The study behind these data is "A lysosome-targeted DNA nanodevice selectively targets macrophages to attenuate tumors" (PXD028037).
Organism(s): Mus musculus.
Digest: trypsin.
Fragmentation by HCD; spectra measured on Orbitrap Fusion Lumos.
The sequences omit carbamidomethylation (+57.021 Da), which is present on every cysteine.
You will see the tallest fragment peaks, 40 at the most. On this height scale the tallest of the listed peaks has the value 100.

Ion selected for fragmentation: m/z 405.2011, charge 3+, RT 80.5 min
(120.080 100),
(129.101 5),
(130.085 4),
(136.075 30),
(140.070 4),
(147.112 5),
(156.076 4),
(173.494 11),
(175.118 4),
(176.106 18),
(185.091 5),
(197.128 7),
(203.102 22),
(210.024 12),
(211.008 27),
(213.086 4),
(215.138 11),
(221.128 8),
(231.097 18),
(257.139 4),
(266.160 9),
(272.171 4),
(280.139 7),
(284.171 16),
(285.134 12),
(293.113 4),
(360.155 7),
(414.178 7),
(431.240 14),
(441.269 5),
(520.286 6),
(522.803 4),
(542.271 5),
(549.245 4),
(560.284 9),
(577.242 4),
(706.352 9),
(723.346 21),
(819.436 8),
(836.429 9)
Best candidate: FTEIYEFHK
Probability correct: 99%
Also possible: n/a
PTMs: none
Molecular formula: C59H80N12O16
Error: -0.0 ppm
Bonds covered: 6 of 8
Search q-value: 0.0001
Species: Mus musculus
Peaks accounted for: imm(F) at 120.08, y1-H2O at 129.10, y1-NH3 at 130.09, imm(Y) at 136.08, y1 at 147.11, int(TE-CO) at 203.10, int(TE-H2O) at 213.09, a2 at 221.13, int(TE) at 231.10, int(FH-CO) at 257.14, y2-H2O at 266.16, y2 at 284.17, int(FH) at 285.13, int(YE) at 293.11, b3-H2O at 360.16, int(EFH) at 414.18, y3 at 431.24, y4-H2O at 542.27, y4 at 560.28, int(YEFH) at 577.24, y5 at 723.35, y6 at 836.43